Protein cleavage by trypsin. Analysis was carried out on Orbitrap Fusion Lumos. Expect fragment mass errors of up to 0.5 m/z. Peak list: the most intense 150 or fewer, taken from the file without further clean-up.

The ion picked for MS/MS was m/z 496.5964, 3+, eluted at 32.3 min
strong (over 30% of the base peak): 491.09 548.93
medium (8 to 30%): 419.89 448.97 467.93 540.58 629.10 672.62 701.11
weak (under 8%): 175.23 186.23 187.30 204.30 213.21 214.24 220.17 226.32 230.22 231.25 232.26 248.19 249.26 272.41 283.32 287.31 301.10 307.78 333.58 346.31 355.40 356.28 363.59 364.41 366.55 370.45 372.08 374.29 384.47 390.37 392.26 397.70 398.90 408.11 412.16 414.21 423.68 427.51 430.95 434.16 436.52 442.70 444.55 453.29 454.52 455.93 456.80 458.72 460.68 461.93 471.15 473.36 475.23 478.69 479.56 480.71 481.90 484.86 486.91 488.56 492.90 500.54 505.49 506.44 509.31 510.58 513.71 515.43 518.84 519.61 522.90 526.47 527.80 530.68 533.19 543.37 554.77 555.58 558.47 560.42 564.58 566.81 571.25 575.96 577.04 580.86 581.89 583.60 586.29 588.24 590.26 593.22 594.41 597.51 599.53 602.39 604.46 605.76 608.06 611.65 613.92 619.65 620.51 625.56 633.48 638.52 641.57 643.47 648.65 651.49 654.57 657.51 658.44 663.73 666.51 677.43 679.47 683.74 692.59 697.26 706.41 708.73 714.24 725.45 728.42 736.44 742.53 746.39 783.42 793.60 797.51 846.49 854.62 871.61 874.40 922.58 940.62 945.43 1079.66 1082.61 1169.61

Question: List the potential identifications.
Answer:
1) SGSC(+57.02)PKEQAVLRR - 99%

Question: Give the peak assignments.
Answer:
175.23 y1
372.08 y6++
419.89 y10+++
436.52 y7++
448.97 y11+++
467.93 y12+++
500.54 y8++
548.93 y9++
629.10 y10++
657.51 b12++
672.62 y11++
701.11 y12++

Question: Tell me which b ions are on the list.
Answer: b12.

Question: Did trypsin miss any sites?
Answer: 2 found, after K6 and R12.